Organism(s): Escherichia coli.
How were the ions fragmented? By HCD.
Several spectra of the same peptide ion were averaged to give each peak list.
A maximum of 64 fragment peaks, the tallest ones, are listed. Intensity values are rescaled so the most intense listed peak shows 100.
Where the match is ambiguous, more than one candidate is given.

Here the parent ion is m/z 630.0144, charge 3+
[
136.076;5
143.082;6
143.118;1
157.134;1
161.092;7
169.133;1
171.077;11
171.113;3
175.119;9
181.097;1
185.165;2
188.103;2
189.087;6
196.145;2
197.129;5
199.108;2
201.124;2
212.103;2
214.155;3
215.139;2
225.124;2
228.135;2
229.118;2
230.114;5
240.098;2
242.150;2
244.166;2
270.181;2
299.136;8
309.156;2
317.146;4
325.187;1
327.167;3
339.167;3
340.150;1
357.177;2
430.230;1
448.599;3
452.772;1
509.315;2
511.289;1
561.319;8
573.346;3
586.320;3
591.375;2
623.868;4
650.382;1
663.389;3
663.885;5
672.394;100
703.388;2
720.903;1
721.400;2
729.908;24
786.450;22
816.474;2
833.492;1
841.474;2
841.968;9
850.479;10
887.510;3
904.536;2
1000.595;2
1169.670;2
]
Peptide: STQLDPTQLAIEFLRR
P(correct): 99%
Mods: none; Elemental formula: C83H138N24O26; Monoisotopic mass: 1887.0214 Da; Source protein: Uncharacterized protein YdiH (ydiH, P64476); Position in protein: 2-17; Taxon: Escherichia coli; Order not fixed by the main ion series: S1-T2, I11-E12, F13-R15
Labelled peaks:
mz,ion
175.119,y1
591.375,y4
833.492,y6
904.536,y7
452.772,y7^2
509.315,y8^2
573.346,y9^2
623.868,y10^2
672.394,y11^2
729.908,y12^2
786.450,y13^2
850.479,y14^2
189.087,b2
317.146,b3
430.230,b4
703.388,y5-NH3
816.474,y6-NH3
887.510,y7-NH3
1000.595,y8-NH3
663.389,y11-H2O^2
663.885,y11-NH3^2
720.903,y12-H2O^2
721.400,y12-NH3^2
841.474,y14-H2O^2
841.968,y14-NH3^2
171.077,b2-H2O
299.136,b3-H2O
161.092,a2
171.113,PT-CO internal
181.097,PT-H2O internal
199.108,PT internal
201.124,LD-CO internal
212.103,TQ-H2O internal
214.155,QL-CO internal
229.118,LD internal
230.114,TQ internal
242.150,QL internal
309.156,PTQ-H2O internal
327.167,PTQ internal
357.177,QLD internal
511.289,PTQLA internal